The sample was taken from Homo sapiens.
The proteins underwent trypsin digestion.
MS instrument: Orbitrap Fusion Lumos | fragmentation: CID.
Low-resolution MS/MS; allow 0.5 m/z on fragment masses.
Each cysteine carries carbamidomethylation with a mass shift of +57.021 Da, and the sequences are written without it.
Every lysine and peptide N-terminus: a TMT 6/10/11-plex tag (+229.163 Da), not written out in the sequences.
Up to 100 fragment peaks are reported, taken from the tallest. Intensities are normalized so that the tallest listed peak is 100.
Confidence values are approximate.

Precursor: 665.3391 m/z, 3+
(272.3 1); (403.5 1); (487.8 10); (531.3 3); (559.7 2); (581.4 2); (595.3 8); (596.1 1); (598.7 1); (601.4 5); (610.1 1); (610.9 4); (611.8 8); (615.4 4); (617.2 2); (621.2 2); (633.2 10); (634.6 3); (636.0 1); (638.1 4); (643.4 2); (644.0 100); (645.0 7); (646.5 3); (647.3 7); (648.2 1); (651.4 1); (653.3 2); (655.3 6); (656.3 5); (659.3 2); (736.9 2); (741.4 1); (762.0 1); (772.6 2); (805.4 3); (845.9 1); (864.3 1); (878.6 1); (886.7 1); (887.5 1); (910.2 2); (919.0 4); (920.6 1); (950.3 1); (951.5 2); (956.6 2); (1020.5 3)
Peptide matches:
1) KGSQDSGAPGEAM[Oxidation]ER, 0.99
Calculated monoisotopic mass: 1992.9940 Da; Precursor error: +0.7 ppm; Intensity explained: 58%; Cleavages seen: 4 of 14; From protein: Regulator of nonsense transcripts 3A (UPF3A, Q9H1J1); Protein positions: 399-413; Neutral mass: 1992.995 Da
Peak annotations: b9(2+) at 644.0, b5(2+) at 487.8, y5-H2O at 633.2, b8(2+) at 595.3, b6(2+) at 531.3, y7 at 805.4, y10 at 1020.5, b5-H2O at 956.6